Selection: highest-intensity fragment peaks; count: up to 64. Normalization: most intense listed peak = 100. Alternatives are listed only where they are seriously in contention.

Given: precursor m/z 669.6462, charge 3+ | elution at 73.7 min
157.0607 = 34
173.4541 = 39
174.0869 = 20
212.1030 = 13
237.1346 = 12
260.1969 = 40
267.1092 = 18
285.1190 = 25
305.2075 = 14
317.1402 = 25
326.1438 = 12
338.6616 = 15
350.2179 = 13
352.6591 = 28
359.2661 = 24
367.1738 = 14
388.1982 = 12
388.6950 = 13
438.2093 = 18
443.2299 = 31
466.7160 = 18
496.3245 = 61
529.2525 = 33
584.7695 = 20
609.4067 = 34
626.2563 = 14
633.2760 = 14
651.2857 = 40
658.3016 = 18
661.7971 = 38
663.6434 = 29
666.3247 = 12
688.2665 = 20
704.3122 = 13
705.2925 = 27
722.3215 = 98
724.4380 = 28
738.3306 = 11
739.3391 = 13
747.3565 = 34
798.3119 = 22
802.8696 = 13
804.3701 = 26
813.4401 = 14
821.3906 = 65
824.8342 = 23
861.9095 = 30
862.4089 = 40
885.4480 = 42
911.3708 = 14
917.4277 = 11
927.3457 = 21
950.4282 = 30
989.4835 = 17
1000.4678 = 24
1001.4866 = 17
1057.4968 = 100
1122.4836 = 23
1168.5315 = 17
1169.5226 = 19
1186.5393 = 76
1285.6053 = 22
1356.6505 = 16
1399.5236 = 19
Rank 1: (+27.99)-QQTQHAVEGDC(+58.01)DIHVLK - probable
Mass error: +0.2 ppm; From protein: Alpha-2-HS-glycoprotein (AHSG, P12763); Residues whose order the peaks leave open: T3-Q4, L16-K17
Peaks accounted for:
  260.20 y2+
  359.27 y3+
  496.32 y4+
  609.41 y5+
  305.21 y5++
  724.44 y6+
  885.45 y7+
  443.23 y7++
  1000.47 y8+
  1057.50 y9+
  529.25 y9++
  1186.54 y10+
  1285.61 y11+
  1356.65 y12+
  747.36 y13++
  861.91 y15++
  157.06 b1+
  285.12 b2+
  651.29 b5+
  326.14 b5++
  722.32 b6+
  821.39 b7+
  950.43 b8+
  1122.48 b10+
  824.83 b14++
  1168.53 y10-H2O+
  1169.52 y10-NH3+
  584.77 y10-H2O++
  802.87 y14-NH3++
  917.43 y16-NH3++
  267.11 b2-H2O+
  633.28 b5-H2O+
  317.14 b5-H2O++
  704.31 b6-H2O+
  705.29 b6-NH3+
  352.66 b6-H2O++
  804.37 b7-NH3+
  466.72 b8-H2O++
  663.64 precursor-H2O+++
  237.13 internal-HV
  350.22 internal-IHV
  367.17 internal-TQH
  438.21 internal-TQHA
  862.41 y15++ isotope

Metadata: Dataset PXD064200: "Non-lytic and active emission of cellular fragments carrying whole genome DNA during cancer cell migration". Taxonomy: Mus musculus. EV proteins from 200 ml conditioned medium; 20 µg in-gel stacking, DTT reduction, alkylation, trypsin; C18 nanoLC 3 h gradient; Orbitrap Fusion DDA, MS1 120k, HCD 15k, top speed. Protein cleavage by trypsin. MS instrument: Orbitrap Fusion.